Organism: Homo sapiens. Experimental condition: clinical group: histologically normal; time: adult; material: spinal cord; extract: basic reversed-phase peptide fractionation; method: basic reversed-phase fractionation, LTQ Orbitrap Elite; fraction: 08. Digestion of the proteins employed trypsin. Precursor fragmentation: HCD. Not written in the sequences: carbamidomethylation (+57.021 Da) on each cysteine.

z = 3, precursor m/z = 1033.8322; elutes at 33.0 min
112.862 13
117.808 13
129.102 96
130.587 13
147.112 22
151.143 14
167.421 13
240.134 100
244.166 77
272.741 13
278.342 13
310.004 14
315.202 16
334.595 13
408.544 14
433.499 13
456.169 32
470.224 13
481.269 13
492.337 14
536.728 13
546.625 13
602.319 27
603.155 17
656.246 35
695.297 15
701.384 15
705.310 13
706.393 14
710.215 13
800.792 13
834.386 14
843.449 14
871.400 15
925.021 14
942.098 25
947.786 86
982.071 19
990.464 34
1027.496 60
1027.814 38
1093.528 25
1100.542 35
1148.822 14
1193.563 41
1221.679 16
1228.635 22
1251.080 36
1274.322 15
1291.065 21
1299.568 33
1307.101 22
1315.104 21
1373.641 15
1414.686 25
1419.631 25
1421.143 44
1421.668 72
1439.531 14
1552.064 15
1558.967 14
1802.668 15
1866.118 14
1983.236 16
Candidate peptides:
  EKPDQDAEGKAEEKEGEKDAAAAKEEAPK as its M+1 isotope (0.90)
Mods: none
Formula: C128H208N36O53
Theoretical neutral mass: 3097.4687 Da
Protein: Brain acid soluble protein 1 (BASP1, P80723)
Residues: 56-84
Species: Homo sapiens
Order not shown by the fragments: E1-K2, P3-D4, D6-G16, D19-A21, K24-E26
Explained peaks:
ion	m/z
y1	147.112
y2	244.166
y3	315.202
y6	701.384
y8	843.449
y11	1100.542
y12	1228.635
y24^2	1251.080
y27^3	947.786
b4	470.224
b16^2	871.400
y1-H2O	129.102
b2-H2O	240.134
b6-H2O	695.297
b13-H2O^2	705.310
b15-NH3^2	834.386
b27-NH3^2	1419.631
precursor-H2O^3	1027.496
precursor-NH3^3	1027.814
int PDQD	456.169
int PDQDAE	656.246